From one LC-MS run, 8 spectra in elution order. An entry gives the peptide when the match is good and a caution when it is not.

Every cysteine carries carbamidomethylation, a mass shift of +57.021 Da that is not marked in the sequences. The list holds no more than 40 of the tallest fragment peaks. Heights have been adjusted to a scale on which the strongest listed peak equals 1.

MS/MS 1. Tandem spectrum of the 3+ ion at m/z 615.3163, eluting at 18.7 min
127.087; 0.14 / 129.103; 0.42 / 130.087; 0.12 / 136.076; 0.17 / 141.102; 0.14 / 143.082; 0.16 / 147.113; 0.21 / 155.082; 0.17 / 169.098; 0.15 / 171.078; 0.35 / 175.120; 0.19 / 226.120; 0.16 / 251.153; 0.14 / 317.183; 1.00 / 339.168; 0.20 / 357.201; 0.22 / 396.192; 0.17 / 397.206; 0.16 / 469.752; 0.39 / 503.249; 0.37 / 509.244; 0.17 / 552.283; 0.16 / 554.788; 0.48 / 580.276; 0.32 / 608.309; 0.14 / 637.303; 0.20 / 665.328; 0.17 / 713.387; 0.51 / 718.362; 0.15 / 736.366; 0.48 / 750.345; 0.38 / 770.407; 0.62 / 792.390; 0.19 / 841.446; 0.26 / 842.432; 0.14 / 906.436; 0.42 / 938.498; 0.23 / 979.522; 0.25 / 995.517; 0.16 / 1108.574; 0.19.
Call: VGP[Oxidation]P[Oxidation]GPAGAP[Oxidation]GPAGPLGEP[Oxidation]GK (unlikely) or VGPP[Oxidation]GP[Oxidation]AGAP[Oxidation]GPAGPLGEP[Oxidation]GK (unlikely)
The site of the modification is ambiguous.
Peak identities for the leading candidate: 127.09 -> int. GP-CO, 129.10 -> a2, 130.09 -> y1-NH3, 141.10 -> int. PA-CO, 143.08 -> int. GP[Oxidation]-CO, 147.11 -> y1, 155.08 -> int. GP, 169.10 -> int. PA, 171.08 -> int. GP[Oxidation], 226.12 -> int. GPA, 317.18 -> y3, 339.17 -> int. P[Oxidation]GPA, 396.19 -> int. P[Oxidation]GPAG, 469.75 -> y10 2+, 503.25 -> y5, 554.79 -> y12 2+, 608.31 -> b7, 665.33 -> b8, 713.39 -> y7, 718.36 -> b9-H2O, 736.37 -> b9, 770.41 -> y8, 841.45 -> y9, 906.44 -> b11, 938.50 -> y10, 995.52 -> y11, 1108.57 -> y12

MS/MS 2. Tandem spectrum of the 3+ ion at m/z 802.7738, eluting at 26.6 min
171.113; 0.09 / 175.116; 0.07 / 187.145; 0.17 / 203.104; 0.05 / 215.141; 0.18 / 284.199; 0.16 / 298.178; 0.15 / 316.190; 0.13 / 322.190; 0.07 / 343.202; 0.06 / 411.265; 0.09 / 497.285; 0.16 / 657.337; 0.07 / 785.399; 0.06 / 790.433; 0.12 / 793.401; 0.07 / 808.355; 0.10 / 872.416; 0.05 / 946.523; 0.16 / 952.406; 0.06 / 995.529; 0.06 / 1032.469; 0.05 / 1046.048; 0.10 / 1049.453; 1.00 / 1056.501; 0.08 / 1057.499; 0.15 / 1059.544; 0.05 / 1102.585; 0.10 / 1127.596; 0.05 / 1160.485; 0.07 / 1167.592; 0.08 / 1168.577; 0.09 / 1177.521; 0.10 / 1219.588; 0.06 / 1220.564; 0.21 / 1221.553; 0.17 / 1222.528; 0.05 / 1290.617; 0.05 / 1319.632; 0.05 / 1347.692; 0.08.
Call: TTLTGLRPGTEYGIGVSAVK[Methyl]EDK (unlikely) or TTLTGLRPGTEYGIGVSAVKE[Methyl]DK (unlikely) or TTLTGLRPGTEYGIGVSAVKED[Methyl]K (unlikely)
The site of the modification is ambiguous.
Peak identities for the leading candidate: 203.10 -> b2, 298.18 -> b3-H2O, 316.19 -> b3, 343.20 -> y6-H2O 2+, 790.43 -> y7, 946.52 -> y9, 995.53 -> y19 2+, 1046.05 -> y20 2+, 1102.59 -> y21 2+, 1127.60 -> b11, 1347.69 -> b13

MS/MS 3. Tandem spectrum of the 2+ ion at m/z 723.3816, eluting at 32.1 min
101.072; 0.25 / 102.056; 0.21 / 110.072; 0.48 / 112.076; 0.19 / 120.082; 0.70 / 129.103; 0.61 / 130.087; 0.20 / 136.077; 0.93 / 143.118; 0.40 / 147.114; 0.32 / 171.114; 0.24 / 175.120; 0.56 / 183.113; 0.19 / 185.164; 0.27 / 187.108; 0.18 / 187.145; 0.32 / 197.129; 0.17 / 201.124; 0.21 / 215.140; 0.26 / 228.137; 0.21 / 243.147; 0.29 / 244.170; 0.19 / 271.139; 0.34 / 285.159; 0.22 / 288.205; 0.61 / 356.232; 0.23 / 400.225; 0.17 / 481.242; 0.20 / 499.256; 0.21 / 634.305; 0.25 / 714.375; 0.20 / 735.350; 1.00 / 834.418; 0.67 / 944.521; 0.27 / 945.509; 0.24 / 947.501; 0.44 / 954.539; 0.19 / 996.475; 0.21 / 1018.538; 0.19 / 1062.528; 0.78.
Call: IGGGVDLVTACDIR (confident)
Peak identities: 143.12 -> a2, 171.11 -> b2, 175.12 -> y1, 183.11 -> int. VT-H2O, 201.12 -> int. VT, 228.14 -> b3, 285.16 -> b4, 288.21 -> y2, 481.24 -> b6-H2O, 499.26 -> b6, 634.31 -> y5, 714.38 -> parent-H2O 2+, 735.35 -> y6, 834.42 -> y7, 947.50 -> y8, 1062.53 -> y9

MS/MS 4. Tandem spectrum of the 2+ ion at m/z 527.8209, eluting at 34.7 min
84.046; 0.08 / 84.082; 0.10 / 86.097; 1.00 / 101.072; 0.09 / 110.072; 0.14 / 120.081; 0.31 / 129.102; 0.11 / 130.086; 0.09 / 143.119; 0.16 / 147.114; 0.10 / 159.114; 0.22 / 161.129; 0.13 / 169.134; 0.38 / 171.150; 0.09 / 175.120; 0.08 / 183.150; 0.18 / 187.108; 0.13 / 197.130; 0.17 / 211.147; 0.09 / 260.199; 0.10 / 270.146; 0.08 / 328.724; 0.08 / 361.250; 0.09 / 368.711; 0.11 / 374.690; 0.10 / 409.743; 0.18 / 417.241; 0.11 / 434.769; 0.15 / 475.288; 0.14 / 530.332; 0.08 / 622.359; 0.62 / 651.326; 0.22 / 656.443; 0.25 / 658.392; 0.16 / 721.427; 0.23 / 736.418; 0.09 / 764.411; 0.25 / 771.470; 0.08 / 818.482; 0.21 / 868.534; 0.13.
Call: SVPLQLELR (probable)
Peak identities: 84.05 -> imm E-H2O, 86.10 -> imm L/I, 101.07 -> imm Q, 159.11 -> a2, 175.12 -> y1, 187.11 -> b2, 434.77 -> y7 2+, 530.33 -> y4, 658.39 -> y5, 771.47 -> y6, 868.53 -> y7

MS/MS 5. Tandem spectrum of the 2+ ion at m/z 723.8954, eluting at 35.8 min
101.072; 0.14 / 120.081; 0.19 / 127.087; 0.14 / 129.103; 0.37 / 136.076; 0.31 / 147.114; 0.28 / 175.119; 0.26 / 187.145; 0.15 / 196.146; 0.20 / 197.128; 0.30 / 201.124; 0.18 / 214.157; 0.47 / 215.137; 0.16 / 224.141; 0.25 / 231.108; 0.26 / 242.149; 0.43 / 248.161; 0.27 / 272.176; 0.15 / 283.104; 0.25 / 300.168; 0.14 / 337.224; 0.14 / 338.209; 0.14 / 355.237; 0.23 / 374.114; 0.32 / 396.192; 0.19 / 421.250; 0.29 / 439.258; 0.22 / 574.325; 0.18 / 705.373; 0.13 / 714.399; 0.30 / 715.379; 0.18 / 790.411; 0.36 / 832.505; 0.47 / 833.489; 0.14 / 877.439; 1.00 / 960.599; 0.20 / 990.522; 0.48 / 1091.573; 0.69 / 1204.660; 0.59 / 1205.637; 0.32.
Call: [Formyl]-GQCIKPLFGAVTK (possible)
Peak identities: 101.07 -> imm Q, 120.08 -> imm F, 129.10 -> y1-H2O, 147.11 -> y1, 248.16 -> y2, 374.11 -> b3, 715.38 -> parent-NH3 2+, 832.51 -> y8, 960.60 -> y9

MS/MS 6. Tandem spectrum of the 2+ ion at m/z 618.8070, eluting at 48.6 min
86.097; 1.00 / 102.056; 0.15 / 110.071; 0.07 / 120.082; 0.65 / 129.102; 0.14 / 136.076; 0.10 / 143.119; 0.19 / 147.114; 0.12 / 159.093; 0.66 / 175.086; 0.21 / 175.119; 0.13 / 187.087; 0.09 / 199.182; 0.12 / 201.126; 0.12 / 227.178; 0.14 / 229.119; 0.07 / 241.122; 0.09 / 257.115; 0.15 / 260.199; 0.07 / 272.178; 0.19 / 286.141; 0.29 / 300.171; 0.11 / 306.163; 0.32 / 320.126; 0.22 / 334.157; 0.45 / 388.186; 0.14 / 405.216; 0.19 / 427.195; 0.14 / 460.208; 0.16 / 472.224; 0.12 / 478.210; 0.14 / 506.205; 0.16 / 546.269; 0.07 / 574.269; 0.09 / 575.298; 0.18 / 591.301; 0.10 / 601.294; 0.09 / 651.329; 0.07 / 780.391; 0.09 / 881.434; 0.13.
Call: [Formyl]-VEVTEFEDIK (likely)
Peak identities: 86.10 -> imm L/I, 102.06 -> imm E, 120.08 -> imm F, 129.10 -> y1-H2O, 147.11 -> y1, 229.12 -> a2, 257.12 -> b2, 260.20 -> y2, 546.27 -> y9-H2O 2+, 651.33 -> y5, 780.39 -> y6, 881.43 -> y7

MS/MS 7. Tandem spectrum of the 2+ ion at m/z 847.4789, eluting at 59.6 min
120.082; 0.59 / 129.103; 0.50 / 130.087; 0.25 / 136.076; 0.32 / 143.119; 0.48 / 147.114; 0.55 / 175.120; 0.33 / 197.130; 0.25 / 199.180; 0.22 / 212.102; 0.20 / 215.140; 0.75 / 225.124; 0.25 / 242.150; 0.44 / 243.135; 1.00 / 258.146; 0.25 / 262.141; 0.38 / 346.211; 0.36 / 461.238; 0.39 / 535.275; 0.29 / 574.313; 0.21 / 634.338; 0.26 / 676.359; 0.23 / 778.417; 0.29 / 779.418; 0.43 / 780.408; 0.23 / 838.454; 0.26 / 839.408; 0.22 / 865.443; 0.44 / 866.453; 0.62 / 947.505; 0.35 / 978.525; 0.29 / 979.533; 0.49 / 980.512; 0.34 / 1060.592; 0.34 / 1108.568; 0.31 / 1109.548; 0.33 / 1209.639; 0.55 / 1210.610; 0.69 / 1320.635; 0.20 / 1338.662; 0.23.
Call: unknown

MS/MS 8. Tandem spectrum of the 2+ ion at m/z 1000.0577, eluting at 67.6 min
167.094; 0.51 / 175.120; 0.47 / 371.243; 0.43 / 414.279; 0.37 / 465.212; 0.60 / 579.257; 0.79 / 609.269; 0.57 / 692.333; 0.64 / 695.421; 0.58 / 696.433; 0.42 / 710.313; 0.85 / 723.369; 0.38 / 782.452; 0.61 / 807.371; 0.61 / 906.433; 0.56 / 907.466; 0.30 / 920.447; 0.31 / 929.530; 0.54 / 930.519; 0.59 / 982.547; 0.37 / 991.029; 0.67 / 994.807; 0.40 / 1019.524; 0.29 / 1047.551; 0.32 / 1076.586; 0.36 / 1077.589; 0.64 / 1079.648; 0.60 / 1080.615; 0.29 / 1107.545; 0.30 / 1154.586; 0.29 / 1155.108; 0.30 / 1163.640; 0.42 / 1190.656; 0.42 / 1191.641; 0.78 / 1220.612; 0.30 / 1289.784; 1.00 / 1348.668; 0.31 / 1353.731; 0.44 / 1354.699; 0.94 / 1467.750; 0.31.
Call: unknown

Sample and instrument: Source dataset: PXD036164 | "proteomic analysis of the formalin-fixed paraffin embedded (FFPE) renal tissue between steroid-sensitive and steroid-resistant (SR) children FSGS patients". Species: Homo sapiens. FFPE sections deparaffinized (xylene, ethanol series), lysed/reduced/alkylated at 99°C, trypsin digested, C18 desalted; EASY-nLC 1200 C18 75 min gradient on Q Exactive HF-X, DDA, HCD. Sample conditions: material: kidney biopsy, formalin-fixed paraffin-embedded; clinical group: focal segmental glomerulosclerosis (children). Proteins were digested with trypsin. Fragmentation was done with HCD.